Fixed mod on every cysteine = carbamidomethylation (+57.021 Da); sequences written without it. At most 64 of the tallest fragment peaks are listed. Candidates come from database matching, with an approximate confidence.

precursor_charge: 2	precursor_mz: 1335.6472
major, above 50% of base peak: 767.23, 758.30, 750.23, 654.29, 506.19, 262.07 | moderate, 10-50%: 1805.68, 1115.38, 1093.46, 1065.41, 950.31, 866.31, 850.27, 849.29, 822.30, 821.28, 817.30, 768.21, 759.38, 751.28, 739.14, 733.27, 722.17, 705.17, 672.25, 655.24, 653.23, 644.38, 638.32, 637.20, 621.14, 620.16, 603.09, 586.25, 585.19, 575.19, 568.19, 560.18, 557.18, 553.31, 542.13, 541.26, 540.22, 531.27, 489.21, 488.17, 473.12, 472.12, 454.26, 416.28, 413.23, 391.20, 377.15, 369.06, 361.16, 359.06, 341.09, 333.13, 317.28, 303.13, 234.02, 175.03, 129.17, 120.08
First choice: NFEDNFVPGEESVIFEYTHVIGK
Chance of being right: 90%
PTMs: none
Elemental formula: C123H176N28O39
Calculated mass: 2669.2649 Da
Precursor mass error: +5.6 ppm
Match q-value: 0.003
Protein: Uncharacterized protein (SPN3US_0232, G5DEX5)
Protein positions: 141-163
Order not shown by the fragments: N1-F2, P8-S12, V13-I14, F15-E16, I21-K23
Fragment annotation: 120.08 = imm F | 129.17 = y1-H2O | 234.02 = a2 | 262.07 = b2 | 317.28 = y3 | 391.20 = b3 | 416.28 = y4 | 488.17 = b4-H2O | 506.19 = b4 | 553.31 = y5 | 603.09 = b5-NH3 | 620.16 = b5 | 621.14 = b5+i | 644.38 = y11-H2O(2+) | 653.23 = y11(2+) | 654.29 = y6 | 750.23 = b6-NH3 | 751.28 = b6-NH3+i | 767.23 = b6 | 768.21 = b6+i | 817.30 = y7 | 849.29 = b7-NH3 | 850.27 = b7-NH3+i | 866.31 = b7 | 1093.46 = y9

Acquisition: The sample was prepared from Salmonella phage SPN3US. The sample: material: cells; medium: M9CA medium with glucose. Protease for the digest: trypsin. Source instrument: Orbitrap Fusion Lumos. Fragment m/z values are accurate only to about 0.5.